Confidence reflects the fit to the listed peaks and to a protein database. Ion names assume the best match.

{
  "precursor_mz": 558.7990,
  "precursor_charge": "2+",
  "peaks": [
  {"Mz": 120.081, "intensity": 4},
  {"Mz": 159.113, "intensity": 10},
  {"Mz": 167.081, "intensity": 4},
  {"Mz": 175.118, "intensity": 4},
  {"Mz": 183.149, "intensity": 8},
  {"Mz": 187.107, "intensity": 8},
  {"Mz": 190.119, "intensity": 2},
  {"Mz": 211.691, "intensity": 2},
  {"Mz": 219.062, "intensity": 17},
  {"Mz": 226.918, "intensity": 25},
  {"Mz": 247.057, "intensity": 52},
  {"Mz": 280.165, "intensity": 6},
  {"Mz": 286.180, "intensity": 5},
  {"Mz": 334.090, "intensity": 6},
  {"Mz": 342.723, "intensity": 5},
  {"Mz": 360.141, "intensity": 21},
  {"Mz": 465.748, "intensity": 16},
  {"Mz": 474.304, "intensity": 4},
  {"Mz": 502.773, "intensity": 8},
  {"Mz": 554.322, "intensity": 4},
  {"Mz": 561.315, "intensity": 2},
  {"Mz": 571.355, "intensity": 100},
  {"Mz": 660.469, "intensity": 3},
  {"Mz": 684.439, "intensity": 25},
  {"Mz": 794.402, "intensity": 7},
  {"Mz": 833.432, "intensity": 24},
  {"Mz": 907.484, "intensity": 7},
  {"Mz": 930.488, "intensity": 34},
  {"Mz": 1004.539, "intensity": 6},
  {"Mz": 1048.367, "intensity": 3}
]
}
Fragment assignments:
| m/z | ion |
|---|---|
| 175.118 | y_1+ |
| 474.304 | y_4+ |
| 571.355 | y_5+ |
| 286.180 | y_5++ |
| 684.439 | y_6+ |
| 342.723 | y_6++ |
| 833.432 | y_7+ |
| 930.488 | y_8+ |
| 465.748 | y_8++ |
| 187.107 | b_2+ |
| 159.113 | a_2+ |
| 219.062 | PC(mmts)-CO internal |
| 247.057 | PC(mmts) internal |
| 334.090 | SPC(mmts) internal |
| 360.141 | PC(mmts)L internal |
Best match: VSPC(mmts)LPVLSR
ID confidence: 99%
Modified residues: methylthio (MMTS) blocking on C4
Error: +0.3 ppm
Explained intensity: 78%
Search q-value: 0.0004
From protein: Importin subunit alpha-7 (KPNA6, O60684)
Residues: 250-259
Protein's organism: Homo sapiens
Precursor neutral mass: 1115.583 Da
Order not shown by the fragments: V1-S2, V7-S9

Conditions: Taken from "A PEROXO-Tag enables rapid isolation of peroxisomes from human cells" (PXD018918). This one is from Homo sapiens. Peptides were generated by digestion with trypsin. Acquisition was done on Q Exactive HF-X.